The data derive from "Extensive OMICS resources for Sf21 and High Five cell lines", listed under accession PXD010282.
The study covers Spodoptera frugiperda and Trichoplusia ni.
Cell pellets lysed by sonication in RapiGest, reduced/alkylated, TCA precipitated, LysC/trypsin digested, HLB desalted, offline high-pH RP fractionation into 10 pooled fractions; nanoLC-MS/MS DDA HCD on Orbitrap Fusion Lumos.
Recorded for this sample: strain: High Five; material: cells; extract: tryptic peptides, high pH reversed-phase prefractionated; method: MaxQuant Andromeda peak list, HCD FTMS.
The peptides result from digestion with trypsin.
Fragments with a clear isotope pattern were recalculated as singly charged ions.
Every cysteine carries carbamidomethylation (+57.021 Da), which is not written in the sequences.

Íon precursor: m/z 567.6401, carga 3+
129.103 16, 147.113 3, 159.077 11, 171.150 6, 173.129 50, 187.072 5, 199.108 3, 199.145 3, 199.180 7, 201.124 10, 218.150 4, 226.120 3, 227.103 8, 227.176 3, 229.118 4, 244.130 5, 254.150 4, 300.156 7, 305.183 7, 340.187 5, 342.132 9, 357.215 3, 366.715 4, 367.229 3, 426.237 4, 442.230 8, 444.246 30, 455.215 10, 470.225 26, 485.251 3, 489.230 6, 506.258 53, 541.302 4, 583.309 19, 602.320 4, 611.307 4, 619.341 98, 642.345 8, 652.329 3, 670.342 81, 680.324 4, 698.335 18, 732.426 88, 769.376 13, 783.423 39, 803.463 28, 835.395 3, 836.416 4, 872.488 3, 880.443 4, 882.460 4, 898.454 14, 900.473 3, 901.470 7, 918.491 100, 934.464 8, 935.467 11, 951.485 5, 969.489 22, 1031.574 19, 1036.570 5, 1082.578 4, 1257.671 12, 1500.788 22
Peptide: SIKDPELN(deam)ALLNSSAK
Confidence: 99%
Runners-up: none found
Calculated mass: 1699.8992 Da; Precursor error: -0.4 ppm; Matched intensity: 87%; Bond coverage: 12 of 15; Observed mass: 1699.898 Da; Order not shown by the fragments: S1-I2, K3-D4, N12-S13
Peak annotations: 129.103 [y1-H2O]; 147.113 [y1]; 159.077 [SA internal]; 173.129 [a2]; 187.072 [N(deam)A internal]; 199.108 [PE-CO internal]; 199.180 [LL-CO internal]; 201.124 [b2]; 218.150 [y2]; 227.103 [PE internal]; 227.176 [LL internal]; 229.118 [LN(deam) internal]; 244.130 [KD internal]; 300.156 [LN(deam)A internal]; 305.183 [y3]; 340.187 [PEL internal]; 342.132 [DPE internal]; 357.215 [IKD internal]; 366.715 [y7++]; 426.237 [b4-H2O]; 444.246 [b4]; 455.215 [DPEL internal]; 470.225 [KDPE internal]; 485.251 [b9++]; 489.230 [y5-NH3]; 506.258 [y5]; 541.302 [b5]; 602.320 [y6-NH3]; 619.341 [y6]; 642.345 [a6]; 652.329 [b6-H2O]; 670.342 [b6]; 732.426 [y7]; 783.423 [b7]; 803.463 [y8]; 880.443 [b8-H2O]; 898.454 [b8]; 900.473 [y9-H2O]; 901.470 [y9-NH3]; 918.491 [y9]; 951.485 [b9-H2O]; 969.489 [b9]; 1031.574 [y10]; 1082.578 [b10]; 1257.671 [y12]; 1500.788 [y14]